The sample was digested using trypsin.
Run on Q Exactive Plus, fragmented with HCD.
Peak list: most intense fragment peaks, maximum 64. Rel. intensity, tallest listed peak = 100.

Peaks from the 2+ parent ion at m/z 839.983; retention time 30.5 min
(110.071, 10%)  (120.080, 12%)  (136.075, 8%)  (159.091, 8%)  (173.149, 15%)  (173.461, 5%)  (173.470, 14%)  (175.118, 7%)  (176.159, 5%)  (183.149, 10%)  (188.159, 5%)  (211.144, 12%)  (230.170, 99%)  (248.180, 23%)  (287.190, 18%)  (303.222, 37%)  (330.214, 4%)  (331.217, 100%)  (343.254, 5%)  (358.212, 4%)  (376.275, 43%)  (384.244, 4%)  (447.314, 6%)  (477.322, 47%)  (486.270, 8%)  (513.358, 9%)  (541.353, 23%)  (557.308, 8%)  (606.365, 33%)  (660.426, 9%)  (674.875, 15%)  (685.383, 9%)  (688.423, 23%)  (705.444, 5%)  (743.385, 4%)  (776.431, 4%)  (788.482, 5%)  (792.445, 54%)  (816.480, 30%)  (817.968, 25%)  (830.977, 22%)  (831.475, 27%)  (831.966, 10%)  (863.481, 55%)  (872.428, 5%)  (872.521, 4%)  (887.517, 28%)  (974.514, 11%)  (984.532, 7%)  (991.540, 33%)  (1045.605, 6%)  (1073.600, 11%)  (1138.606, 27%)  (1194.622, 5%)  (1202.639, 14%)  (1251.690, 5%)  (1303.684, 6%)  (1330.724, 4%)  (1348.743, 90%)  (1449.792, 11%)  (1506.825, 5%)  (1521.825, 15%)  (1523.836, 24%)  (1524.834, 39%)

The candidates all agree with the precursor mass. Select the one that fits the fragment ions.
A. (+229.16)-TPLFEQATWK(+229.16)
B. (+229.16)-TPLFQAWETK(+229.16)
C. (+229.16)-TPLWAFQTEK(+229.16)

(B)
The b and y ion matches total 10 for A, 18 for B and 10 for C.

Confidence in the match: 0.99
Explained peaks: {"y1 +K(+229.16)": 376.275, "y2 +T": 477.322, "y3 +E": 606.365, "y4 +W": 792.445, "y5 +A": 863.481, "y6 +Q": 991.540, "y7 +F": 1138.606, "y8 +L": 1251.690, "y9 +P": 1348.743, "y9^2": 674.875, "b1 +(+229.16)-T": 331.217, "b3 +PL": 541.353, "b4 +F": 688.423, "b5 +Q": 816.480, "b6 +A": 887.517, "b7 +W": 1073.600, "b8 +E": 1202.639, "b9 +T": 1303.684, "y6-NH3": 974.514, "y9-H2O": 1330.724, "a1": 303.222, "a3": 513.358, "a4": 660.426, "a5": 788.482, "a7": 1045.605, "precursor-H2O^2": 830.977, "precursor-NH3^2": 831.475, "internal PL-CO": 183.149, "internal PL": 211.144, "internal PLF": 358.212, "internal PLFQ": 486.270, "internal PLFQA": 557.308, "internal PLFQAW": 743.385, "imm(F)": 120.080, "imm(W)": 159.091, "intact tag": 230.170}